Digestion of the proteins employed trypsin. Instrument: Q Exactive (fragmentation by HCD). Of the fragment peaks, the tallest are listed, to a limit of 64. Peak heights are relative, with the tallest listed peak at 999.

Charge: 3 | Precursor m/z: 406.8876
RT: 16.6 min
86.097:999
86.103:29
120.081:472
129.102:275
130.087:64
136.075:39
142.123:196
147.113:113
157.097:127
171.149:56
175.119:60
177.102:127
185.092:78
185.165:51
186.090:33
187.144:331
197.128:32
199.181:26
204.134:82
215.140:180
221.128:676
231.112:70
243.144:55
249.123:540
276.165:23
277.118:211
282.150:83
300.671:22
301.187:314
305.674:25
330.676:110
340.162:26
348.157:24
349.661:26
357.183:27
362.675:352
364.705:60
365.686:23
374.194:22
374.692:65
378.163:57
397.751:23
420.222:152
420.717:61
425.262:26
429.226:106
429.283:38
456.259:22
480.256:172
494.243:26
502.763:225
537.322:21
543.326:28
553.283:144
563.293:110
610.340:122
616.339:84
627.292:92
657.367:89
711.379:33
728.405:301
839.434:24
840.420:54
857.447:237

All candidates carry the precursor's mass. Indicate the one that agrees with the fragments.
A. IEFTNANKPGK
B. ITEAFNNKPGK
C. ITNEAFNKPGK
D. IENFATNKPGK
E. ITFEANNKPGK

E

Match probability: 0.99
Annotation: [(86.10, "imm(L/I)"), (221.13, "int TF-CO"), (249.12, "int TF"), (120.08, "imm(F)"), (187.14, "a2"), (301.19, "y3"), (728.41, "y7"), (129.10, "y1-H2O"), (857.45, "y8"), (502.76, "y9²⁺"), (277.12, "int FE"), (215.14, "b2"), (420.22, "y8-H2O²⁺"), (553.28, "y10²⁺"), (147.11, "y1"), (429.23, "y8²⁺"), (657.37, "y6"), (204.13, "y2"), (231.11, "int TF-H2O"), (130.09, "y1-NH3"), (420.72, "y8-NH3²⁺"), (364.71, "y7²⁺"), (378.16, "int TFE"), (243.14, "int NK"), (840.42, "y8-NH3"), (429.28, "y4"), (711.38, "y7-NH3"), (197.13, "b2-H2O"), (543.33, "y5"), (494.24, "y9-NH3²⁺"), (839.43, "y8-H2O"), (348.16, "int FEA")]